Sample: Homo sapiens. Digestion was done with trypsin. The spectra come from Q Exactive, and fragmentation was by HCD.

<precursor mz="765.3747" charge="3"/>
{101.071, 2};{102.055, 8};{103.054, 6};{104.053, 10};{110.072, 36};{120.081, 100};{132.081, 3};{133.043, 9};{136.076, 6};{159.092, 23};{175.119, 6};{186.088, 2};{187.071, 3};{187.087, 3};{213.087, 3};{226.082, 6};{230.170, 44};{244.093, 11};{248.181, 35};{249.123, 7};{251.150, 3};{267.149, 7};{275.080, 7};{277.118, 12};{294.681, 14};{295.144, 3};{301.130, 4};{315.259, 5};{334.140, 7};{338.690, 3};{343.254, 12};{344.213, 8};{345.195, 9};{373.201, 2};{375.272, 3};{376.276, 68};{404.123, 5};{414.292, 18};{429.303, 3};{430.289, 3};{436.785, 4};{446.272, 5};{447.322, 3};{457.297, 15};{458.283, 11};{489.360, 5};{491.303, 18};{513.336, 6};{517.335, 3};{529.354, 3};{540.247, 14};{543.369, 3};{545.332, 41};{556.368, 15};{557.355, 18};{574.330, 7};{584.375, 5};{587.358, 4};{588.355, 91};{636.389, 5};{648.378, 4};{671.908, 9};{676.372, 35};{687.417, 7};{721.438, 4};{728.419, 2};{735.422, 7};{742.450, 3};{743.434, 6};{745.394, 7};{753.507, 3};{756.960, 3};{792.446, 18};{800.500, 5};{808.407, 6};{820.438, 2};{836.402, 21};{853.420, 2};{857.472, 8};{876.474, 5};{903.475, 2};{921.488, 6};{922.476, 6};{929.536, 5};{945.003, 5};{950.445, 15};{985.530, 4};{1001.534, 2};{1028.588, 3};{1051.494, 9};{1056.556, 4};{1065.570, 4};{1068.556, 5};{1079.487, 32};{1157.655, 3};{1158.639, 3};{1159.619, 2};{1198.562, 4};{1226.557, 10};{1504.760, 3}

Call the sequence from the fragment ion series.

Taking the precursor at m/z 765.3747 with its charge of 3+, we get a neutral mass of 2293.102 Da.

y ions read from the C-terminal end; the starting point is water plus a proton (19.018):
y1 376.276: +357.258 = K(+229.16)
y2 491.303: +115.027 = D
y3 588.355: +97.052 = P
y4 735.422: +147.067 = F
y5 792.446: +57.024 = G
y6 921.488: +129.042 = E
y7 1068.556: +147.068 = F
MH+ minus the last y ion: 1225.55 = a gap, left open

Stepping through the b ions from the N-terminus, beginning from a proton (1.007):
b1 343.254: +342.247 = L/I with the terminal +229.16
b2 414.292: +71.038 = A
b3 545.332: +131.040 = M
b4 676.372: +131.040 = M
b5 836.402: +160.030 = C(+57.02)
b6 950.445: +114.043 = N
b7 1079.487: +129.042 = E
b8 1226.557: +147.070 = F

The peptide that matches is [TMT6plex]-IAMMC[Carbamidomethyl]NEFFEGFPDK[TMT6plex], with a calculated mass of 2293.099 Da. Telling L from I takes more than these masses.

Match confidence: 0.99
Fragment matches: 102.055 -> immonium E; 104.053 -> immonium M; 120.081 -> immonium F; 133.043 -> immonium C(cam); 187.071 -> int EG; 213.087 -> int PD; 226.082 -> int NE-H2O; 230.170 -> intact tag; 244.093 -> int NE; 249.123 -> int EF-CO; 267.149 -> int FF-CO; 275.080 -> int C[Carbamidomethyl]N; 277.118 -> int EF; 294.681 -> y3++; 295.144 -> int FF; 315.259 -> a1; 334.140 -> int FEG; 343.254 -> b1; 376.276 -> y1; 404.123 -> int C[Carbamidomethyl]NE; 414.292 -> b2; 491.303 -> y2; 517.335 -> a3; 545.332 -> b3; 588.355 -> y3; 648.378 -> a4; 676.372 -> b4; 735.422 -> y4; 792.446 -> y5; 808.407 -> a5; 836.402 -> b5; 903.475 -> y6-H2O; 921.488 -> y6; 950.445 -> b6; 1051.494 -> a7; 1068.556 -> y7; 1079.487 -> b7; 1198.562 -> a8; 1226.557 -> b8